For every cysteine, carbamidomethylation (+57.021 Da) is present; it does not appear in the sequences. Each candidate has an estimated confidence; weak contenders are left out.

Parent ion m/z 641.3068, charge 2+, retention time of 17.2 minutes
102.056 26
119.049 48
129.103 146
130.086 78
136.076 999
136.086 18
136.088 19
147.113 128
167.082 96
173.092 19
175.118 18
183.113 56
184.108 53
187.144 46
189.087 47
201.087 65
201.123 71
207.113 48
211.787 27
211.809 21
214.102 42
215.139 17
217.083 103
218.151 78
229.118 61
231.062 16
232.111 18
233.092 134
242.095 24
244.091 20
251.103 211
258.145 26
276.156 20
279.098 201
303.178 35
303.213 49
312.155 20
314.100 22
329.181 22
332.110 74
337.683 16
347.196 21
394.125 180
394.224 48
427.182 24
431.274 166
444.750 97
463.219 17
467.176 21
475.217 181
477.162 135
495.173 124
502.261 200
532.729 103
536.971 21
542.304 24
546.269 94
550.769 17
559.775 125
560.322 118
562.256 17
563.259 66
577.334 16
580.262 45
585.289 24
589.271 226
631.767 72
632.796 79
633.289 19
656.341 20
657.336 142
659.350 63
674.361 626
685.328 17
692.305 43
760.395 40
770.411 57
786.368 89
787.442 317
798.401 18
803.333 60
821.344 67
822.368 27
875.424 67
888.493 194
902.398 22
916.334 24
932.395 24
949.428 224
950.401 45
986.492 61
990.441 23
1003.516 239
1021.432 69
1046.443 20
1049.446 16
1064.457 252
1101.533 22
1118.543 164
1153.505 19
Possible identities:
1) YDDTINEQRK: high, 99%
Modifications: none; Backbone bonds with an ion: 9 of 9; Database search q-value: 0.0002; Taxon: Clostridioides difficile; Measured neutral mass: 1280.599 Da; Residues the ladder does not order: none
Peaks accounted for:
mz,ion
136.076,Y immonium
674.361,y5
787.442,y6
1003.516,y8
251.103,a2
279.098,b2
502.261,y8^2
888.493,y7
394.125,b3
431.274,y3
1118.543,y9
129.103,y1-18
657.336,y5-17
477.162,b4-18
147.113,y1
559.775,y9^2
495.173,b4
560.322,y4
217.083,int. DT
444.750,y7^2
632.796,precursor-17^2
130.086,y1-17
332.110,int. DDT
986.492,y8-17
770.411,y6-17
303.213,y2
394.224,y6^2
189.087,int. DT-28
187.144,int. TI-28
102.056,E immonium
542.304,y4-18
1101.533,y9-17
314.100,int. DDT-18
329.181,int. TIN
467.176,a4
656.341,y5-18
244.091,int. NE
215.139,int. TI
550.769,y9-18^2
231.062,int. DD
337.683,y5^2

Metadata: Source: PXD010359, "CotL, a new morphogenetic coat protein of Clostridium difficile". The specimen is from Clostridioides difficile 630. Recorded for this sample: strain: 630; material: spores; extract: total spore proteins, urea 8 M. Proteins were proteolysed with trypsin. The fragmentation method was HCD, and the measurements were made on Q Exactive HF.